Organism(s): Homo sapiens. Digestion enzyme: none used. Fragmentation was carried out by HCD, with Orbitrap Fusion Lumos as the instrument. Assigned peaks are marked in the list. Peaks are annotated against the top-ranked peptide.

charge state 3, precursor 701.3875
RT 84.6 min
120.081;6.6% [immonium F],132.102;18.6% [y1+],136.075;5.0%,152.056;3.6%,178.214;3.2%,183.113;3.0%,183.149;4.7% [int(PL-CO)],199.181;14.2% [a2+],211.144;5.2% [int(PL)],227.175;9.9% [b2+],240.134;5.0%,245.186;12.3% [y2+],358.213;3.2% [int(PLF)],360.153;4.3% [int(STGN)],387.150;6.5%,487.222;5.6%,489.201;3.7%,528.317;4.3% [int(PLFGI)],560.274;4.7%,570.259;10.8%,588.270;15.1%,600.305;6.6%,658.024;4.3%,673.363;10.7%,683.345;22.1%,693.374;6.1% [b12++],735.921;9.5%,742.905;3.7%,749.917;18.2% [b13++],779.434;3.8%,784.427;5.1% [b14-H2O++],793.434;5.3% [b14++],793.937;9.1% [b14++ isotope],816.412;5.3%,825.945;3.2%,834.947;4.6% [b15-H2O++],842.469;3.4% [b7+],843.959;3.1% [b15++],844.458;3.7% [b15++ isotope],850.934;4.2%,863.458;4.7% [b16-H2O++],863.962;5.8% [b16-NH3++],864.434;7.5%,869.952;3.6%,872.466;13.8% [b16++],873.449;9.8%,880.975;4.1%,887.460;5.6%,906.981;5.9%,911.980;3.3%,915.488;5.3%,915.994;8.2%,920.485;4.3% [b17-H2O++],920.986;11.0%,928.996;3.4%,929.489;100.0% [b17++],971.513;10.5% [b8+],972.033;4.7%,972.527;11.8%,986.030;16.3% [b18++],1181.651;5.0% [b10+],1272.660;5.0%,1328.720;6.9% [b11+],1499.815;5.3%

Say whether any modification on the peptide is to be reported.
Nope.

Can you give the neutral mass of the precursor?
2101.141 Da, the result of (m/z minus 1.00728) times 3.

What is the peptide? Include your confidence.
ILESDRKEPLFGISTGNLI
How sure: 99%